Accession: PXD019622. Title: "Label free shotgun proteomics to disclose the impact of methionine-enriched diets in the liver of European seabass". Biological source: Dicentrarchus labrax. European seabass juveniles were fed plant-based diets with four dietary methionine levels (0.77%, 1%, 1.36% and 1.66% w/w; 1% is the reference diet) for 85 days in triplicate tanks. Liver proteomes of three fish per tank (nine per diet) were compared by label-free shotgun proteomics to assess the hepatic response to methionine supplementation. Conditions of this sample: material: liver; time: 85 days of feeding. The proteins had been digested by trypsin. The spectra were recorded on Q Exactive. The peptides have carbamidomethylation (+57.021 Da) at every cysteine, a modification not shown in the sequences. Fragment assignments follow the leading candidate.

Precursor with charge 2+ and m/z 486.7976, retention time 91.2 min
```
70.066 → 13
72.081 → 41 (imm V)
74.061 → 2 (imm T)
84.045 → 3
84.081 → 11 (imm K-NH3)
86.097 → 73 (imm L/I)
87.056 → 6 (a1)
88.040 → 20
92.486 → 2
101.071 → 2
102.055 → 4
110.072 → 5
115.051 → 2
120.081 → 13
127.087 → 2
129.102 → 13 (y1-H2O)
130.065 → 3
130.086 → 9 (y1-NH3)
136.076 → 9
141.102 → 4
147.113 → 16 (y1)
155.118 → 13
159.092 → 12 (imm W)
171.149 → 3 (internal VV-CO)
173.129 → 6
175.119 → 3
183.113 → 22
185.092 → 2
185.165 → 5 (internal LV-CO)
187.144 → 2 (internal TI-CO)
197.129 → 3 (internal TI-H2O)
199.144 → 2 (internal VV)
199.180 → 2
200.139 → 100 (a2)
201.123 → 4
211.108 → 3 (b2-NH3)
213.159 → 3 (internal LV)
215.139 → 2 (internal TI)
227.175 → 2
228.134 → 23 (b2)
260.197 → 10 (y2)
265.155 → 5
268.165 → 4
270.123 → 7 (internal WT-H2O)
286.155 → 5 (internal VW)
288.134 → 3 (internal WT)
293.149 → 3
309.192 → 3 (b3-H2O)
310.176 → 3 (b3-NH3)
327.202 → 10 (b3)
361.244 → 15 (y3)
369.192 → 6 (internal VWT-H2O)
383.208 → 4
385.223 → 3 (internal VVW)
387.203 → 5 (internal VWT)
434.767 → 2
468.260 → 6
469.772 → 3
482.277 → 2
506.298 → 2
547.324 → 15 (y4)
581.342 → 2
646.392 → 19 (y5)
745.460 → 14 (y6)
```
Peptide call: NLVVWTIK
Probability: 0.99
Mods: none | Calculated monoisotopic mass: 971.5804 Da | Error: +0.3 ppm | Matched intensity: 72% | Cleavages seen: 6 of 7 | Organism: Dicentrarchus labrax | Observed mass: 971.581 Da | Residues the ladder does not order: N1-L2